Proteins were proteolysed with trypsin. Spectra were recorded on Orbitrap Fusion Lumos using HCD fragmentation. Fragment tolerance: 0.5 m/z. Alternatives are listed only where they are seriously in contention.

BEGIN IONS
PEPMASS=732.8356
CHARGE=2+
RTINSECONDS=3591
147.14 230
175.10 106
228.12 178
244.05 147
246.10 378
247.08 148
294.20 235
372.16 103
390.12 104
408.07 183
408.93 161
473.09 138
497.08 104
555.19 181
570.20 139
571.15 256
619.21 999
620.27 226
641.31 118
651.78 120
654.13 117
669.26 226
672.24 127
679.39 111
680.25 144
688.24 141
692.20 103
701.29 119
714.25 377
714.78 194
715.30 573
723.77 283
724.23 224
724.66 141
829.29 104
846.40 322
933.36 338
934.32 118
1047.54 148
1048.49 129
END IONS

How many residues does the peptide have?
13 residues in total.

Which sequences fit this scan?
* SSENNSLNPEVM(+15.99)K (almost certain, 99%)

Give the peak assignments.
| m/z | ion |
|---|---|
| 147.14 | y1+ |
| 175.10 | b2+ |
| 294.20 | y2+ |
| 390.12 | a4+ |
| 619.21 | b6+ |
| 620.27 | b6+ 13C |
| 714.25 | b7-H2O+ |
| 715.30 | b7-NH3+ or y6-H2O+ |
| 723.77 | precursor-H2O++ |
| 829.29 | b8-NH3+ |
| 846.40 | y7+ |
| 933.36 | y8+ |
| 934.32 | y8+ 13C |
| 1047.54 | y9+ |